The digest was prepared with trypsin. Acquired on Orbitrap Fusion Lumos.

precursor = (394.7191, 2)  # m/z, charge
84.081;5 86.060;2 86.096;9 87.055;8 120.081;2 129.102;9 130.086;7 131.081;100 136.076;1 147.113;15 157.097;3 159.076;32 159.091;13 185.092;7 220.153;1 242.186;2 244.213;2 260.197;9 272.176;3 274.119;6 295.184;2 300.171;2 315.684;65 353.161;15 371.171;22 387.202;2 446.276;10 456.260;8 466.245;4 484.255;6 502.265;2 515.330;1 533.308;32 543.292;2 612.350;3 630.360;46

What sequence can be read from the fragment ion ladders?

With a charge of 2+, the precursor at m/z 394.7191 amounts to 787.424 Da as a neutral molecule.

y series, C-terminal end first, starting from the mass of water plus a proton (19.018):
y1 147.113: +128.095 = K
y2 260.197: +113.084 = L/I
y3 446.276: +186.079 = W
y4 533.308: +87.032 = S
y5 630.360: +97.052 = P
Last y ion to MH+: 158.07 = a gap that could be A + S, or G + T

Reading, N- to C-terminus: <gap 158.07>PSWLK (unresolved stretches are given as masses). I and L are not distinguished.

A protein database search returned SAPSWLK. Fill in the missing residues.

158.07 = SA (calculated 158.069)
Calculated mass 787.423 Da; observed 787.424 Da.

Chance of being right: 99%
Assignments: 84.081 (imm. K-NH3); 86.096 (imm. L/I); 129.102 (y1-H2O); 130.086 (y1-NH3); 131.081 (a2); 147.113 (y1); 157.097 (PS-CO internal); 159.076 (b2); 159.091 (imm. W); 185.092 (PS internal); 242.186 (y2-H2O); 260.197 (y2); 272.176 (WL-CO internal); 274.119 (SW internal); 300.171 (WL internal); 315.684 (y5 2+); 353.161 (PSW-H2O internal); 371.171 (PSW internal); 387.202 (SWL internal); 446.276 (y3); 484.255 (PSWL internal); 533.308 (y4); 612.350 (y5-H2O); 630.360 (y5)